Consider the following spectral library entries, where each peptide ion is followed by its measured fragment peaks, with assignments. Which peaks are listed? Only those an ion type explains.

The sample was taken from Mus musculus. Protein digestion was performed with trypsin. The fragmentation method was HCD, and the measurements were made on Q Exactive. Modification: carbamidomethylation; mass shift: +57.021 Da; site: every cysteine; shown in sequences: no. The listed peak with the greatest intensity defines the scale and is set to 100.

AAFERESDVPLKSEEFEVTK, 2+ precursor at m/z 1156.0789
• 248.161 — 4 = y2
• 277.117 — 3 = internal FE
• 347.228 — 7 = y3
• 476.275 — 7 = y4
• 575.288 — 5 = b5
• 623.342 — 12 = y5
• 752.383 — 13 = y6
• 881.429 — 5 = y7
• 906.396 — 100 = b8
• 918.447 — 3 = b16^2+
• 946.984 — 10 = y16^2+
• 968.463 — 23 = y8
• 982.968 — 14 = b17^2+
• 1005.464 — 89 = b9
• 1032.498 — 20 = b18^2+
• 1033.002 — 31 = b18^2+ iso1
• 1074.025 — 5 = b19-18^2+
• 1083.031 — 13 = b19^2+
• 1096.558 — 6 = y9
• 1147.073 — 27 = parent-18^2+
• 1147.573 — 58 = parent-17^2+
• 1215.602 — 17 = b11
• 1306.689 — 31 = y11
• 1343.702 — 26 = b12
• 1405.757 — 45 = y12
• 1688.812 — 14 = b15
• 1835.897 — 6 = b16
P(correct): 99%

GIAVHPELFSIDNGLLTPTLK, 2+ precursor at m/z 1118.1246
• 171.113 — 5 = b2
• 181.097 — 3 = internal TP-18
• 199.108 — 3 = internal TP
• 235.119 — 5 = internal HP
• 237.135 — 4 = internal VH
• 242.150 — 18 = b3
• 260.197 — 6 = y2
• 294.181 — 4 = internal LTP-18
• 308.172 — 6 = internal AVH
• 312.192 — 3 = internal LTP
• 313.224 — 6 = a4
• 334.188 — 3 = internal VHP
• 341.219 — 7 = b4
• 440.288 — 6 = y4-18
• 450.283 — 40 = a5
• 458.298 — 61 = y4
• 478.278 — 94 = b5
• 559.346 — 20 = y5
• 672.431 — 8 = y6
• 704.373 — 6 = b7
• 725.870 — 8 = b14^2+
• 789.462 — 2 = a8
• 817.457 — 10 = b8
• 842.540 — 5 = y8
• 879.490 — 6 = y16^2+
• 889.480 — 4 = b17^2+
• 939.014 — 14 = y17-18^2+
• 948.018 — 27 = y17^2+
• 956.580 — 16 = y9
• 964.526 — 11 = b9
• 997.557 — 3 = y18^2+
• 1033.074 — 7 = y19^2+
• 1051.556 — 3 = b10
• 1071.609 — 7 = y10
• 1109.119 — 12 = parent-18^2+
• 1146.630 — 3 = b11-18
• 1164.641 — 4 = b11
• 1184.696 — 3 = y11
• 1271.726 — 11 = y12
• 1279.671 — 11 = b12
• 1393.722 — 3 = b13
• 1418.793 — 11 = y13
• 1450.726 — 3 = b14
• 1531.882 — 6 = y14
• 1563.817 — 9 = b15
• 1660.922 — 6 = y15
• 1676.905 — 13 = b16
• 1739.964 — 5 = y16-18
• 1740.962 — 6 = y16-17
• 1757.973 — 100 = y16
• 1777.956 — 18 = b17
• 1895.041 — 10 = y17
P(correct): 99%

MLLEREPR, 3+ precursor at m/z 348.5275
• 84.045 — 4 = Imm-E-18
• 86.097 — 95 = Imm-L/I
• 104.054 — 61 = Imm-M
• 112.088 — 4 = Imm-R-17
• 175.119 — 13 = y1
• 199.181 — 9 = internal LL-28
• 217.138 — 40 = a2
• 227.175 — 4 = internal LL
• 245.132 — 4 = b2
• 255.146 — 4 = y2-17
• 272.172 — 86 = y2
• 279.162 — 10 = y4^2+
• 322.188 — 12 = b5^2+
• 343.684 — 6 = y5^2+
• 400.226 — 78 = y6^2+
• 456.768 — 100 = y7^2+
• 528.280 — 15 = internal LERE
• 669.333 — 9 = y5-17
P(correct): 99%